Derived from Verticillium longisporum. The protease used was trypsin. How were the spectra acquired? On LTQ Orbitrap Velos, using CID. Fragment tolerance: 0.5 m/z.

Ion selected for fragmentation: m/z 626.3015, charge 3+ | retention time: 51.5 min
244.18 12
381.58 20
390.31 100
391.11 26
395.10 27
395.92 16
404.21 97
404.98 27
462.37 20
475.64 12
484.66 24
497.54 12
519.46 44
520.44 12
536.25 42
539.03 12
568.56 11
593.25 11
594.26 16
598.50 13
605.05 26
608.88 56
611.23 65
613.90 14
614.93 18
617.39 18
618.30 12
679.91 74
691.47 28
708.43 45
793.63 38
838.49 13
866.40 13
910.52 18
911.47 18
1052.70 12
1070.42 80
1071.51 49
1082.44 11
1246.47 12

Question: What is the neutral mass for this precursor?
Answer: 1875.883 Da, i.e. (m/z − 1.00728) × 3.

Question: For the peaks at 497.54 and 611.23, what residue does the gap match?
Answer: It works out to 113.69, which fits asparagine (N) (residue mass 114.04).

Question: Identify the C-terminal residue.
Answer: Lysine, symbol K.

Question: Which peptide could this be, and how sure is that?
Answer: QGPLTNPVC(+57.02)DYLGWEK - 99%

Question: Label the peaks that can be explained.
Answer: 462.37 is y3 +WEK | 519.46 is y4 +G | 910.52 is y7 +DYL | 1070.42 is y8 +C(+57.02) | 497.54 is b5 | 611.23 is b6 +N | 404.21 is b8²⁺ +PV | 484.66 is b9²⁺ +C(+57.02) | 1082.44 is b10 +D | 679.91 is b12²⁺ +YL | 593.25 is b6-H2O | 594.26 is b6-NH3 | 708.43 is b7 or b13²⁺ | 520.44 is y4+i | 1071.51 is y8+i

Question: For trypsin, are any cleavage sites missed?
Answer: No, none.

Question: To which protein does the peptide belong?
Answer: Patulin synthase like protein (HYQ45_008904, A0A8I2ZLD1), residues 400 to 415 (shared; other genes: 2).

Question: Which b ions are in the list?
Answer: b5, b6, b8, b9, b10 and b12.